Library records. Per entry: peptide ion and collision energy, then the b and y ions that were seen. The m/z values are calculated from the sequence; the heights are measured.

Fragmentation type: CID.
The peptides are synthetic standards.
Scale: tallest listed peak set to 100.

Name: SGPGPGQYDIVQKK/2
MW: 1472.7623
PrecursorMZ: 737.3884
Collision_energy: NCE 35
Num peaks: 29
242.114 1 b3
275.208 3 y2
299.135 2 b4
396.188 1 b5
403.266 4 y3
447.258 1 y7 2+
453.209 1 b6
502.335 6 y4
511.287 1 y8 2+
539.798 1 y9 2+
581.268 1 b7
588.325 22 y10 2+
615.419 12 y5
616.835 5 y11 2+
665.362 100 y12 2+
693.872 7 y13 2+
730.446 4 y6
744.331 1 b8
859.358 6 b9
893.509 10 y7
972.442 3 b10
1021.568 3 y8
1071.510 5 b11
1078.589 2 y9
1175.642 11 y10
1199.569 4 b12
1232.663 6 y11
1327.664 3 b13
1329.716 1 y12

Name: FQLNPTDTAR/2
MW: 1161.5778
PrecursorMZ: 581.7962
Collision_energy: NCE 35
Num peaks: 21
175.119 1 y1
246.156 1 y2
276.134 64 b2
330.669 1 y6 2+
347.204 6 y3
387.691 1 y7 2+
389.218 24 b3
444.233 1 y8 2+
462.231 3 y4
503.261 38 b4
508.262 3 y9 2+
563.278 3 y5
600.314 1 b5
660.331 91 y6
701.362 1 b6
774.374 62 y7
816.389 4 b7
887.458 100 y8
917.436 1 b8
988.473 2 b9
1015.517 1 y9

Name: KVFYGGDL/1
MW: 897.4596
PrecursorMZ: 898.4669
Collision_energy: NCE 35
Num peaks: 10
304.150 1 y3
361.172 6 y4
375.239 7 b3
524.235 18 y5
538.302 19 b4
595.324 13 b5
652.345 14 b6
671.304 40 y6
767.372 100 b7
770.372 10 y7

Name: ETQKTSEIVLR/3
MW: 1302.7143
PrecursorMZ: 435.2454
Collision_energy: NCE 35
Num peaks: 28
175.119 90 y1
194.139 9 y3 2+
231.098 1 b2
244.129 1 b4 2+
250.681 33 y4 2+
288.203 58 y2
315.203 11 y5 2+
338.169 3 b6 2+
358.719 13 y6 2+
359.156 7 b3
387.271 100 y3
402.690 5 b7 2+
409.243 11 y7 2+
459.232 6 b8 2+
473.290 28 y8 2+
487.251 3 b4
500.355 92 y4
508.767 5 b9 2+
537.319 13 y9 2+
565.309 2 b10 2+
588.299 2 b5
629.398 17 y5
675.331 1 b6
716.430 1 y6
804.373 2 b7
817.478 1 y7
917.457 1 b8
1016.526 1 b9

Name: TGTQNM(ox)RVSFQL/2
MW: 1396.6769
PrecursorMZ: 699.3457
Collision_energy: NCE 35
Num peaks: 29
260.124 11 b3
260.160 11 y2
375.219 1 y6 2+
388.183 2 b4
403.185 1 b7 2+
407.229 9 y3
448.737 1 y7 2+
452.719 1 b8 2+
494.261 8 y4
496.235 2 b9 2+
502.226 2 b5
569.769 12 b10 2+
569.787 12 y9 2+
593.329 8 y5
620.311 18 y10 2+
633.798 100 b11 2+
648.822 1 y11 2+
649.261 3 b6
749.430 7 y6
805.362 8 b7
896.466 4 y7
904.431 40 b8
991.463 25 b9
1010.509 10 y8
1138.531 38 b10
1138.567 38 y9
1239.615 1 y10
1266.590 1 b11
1296.636 1 y11

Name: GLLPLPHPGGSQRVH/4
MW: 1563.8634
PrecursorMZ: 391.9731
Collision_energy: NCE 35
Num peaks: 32
128.076 1 y2 2+
156.077 1 y1
171.113 4 b2
209.450 1 y5 3+
228.458 1 y6 3+
247.465 1 y7 3+
270.156 1 y4 2+
279.816 1 y8 3+
284.197 10 b3
325.502 1 y9 3+
357.853 1 y10 3+
395.548 1 y11 3+
411.246 1 y3
413.253 1 b8 2+
419.220 1 y8 2+
427.899 100 y12 3+
437.582 1 b13 3+
465.593 44 y13 3+
470.605 1 b14 3+
494.334 1 b5
536.276 3 y10 2+
539.305 1 y4
577.819 1 b12 2+
592.818 1 y11 2+
626.337 1 y5
641.344 1 y12 2+
655.870 1 b13 2+
683.358 1 y6
705.404 1 b14 2+
728.445 1 b7
740.380 1 y7
837.433 1 y8

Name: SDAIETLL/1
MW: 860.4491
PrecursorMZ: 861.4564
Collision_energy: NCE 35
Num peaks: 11
245.186 1 y2
274.103 1 b3
346.234 1 y3
387.187 2 b4
475.276 3 y4
516.230 7 b5
588.360 1 y5
617.278 17 b6
659.397 1 y6
730.362 100 b7
774.424 1 y7

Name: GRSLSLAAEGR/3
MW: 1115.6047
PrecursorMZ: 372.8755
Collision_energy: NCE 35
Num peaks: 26
107.569 1 b2 2+
175.119 14 y1
181.095 4 y3 2+
214.130 2 b2
216.614 16 y4 2+
232.140 21 y2
251.143 14 b5 2+
252.132 44 y5 2+
301.162 5 b3
307.685 53 b6 2+
308.674 22 y6 2+
343.203 77 b7 2+
361.183 96 y3
378.722 15 b8 2+
432.220 100 y4
443.243 31 b9 2+
471.754 29 b10 2+
501.278 19 b5
503.257 41 y5
530.299 3 y10 2+
614.362 44 b6
616.341 4 y6
685.399 10 b7
703.373 1 y7
756.436 1 b8
816.457 1 y8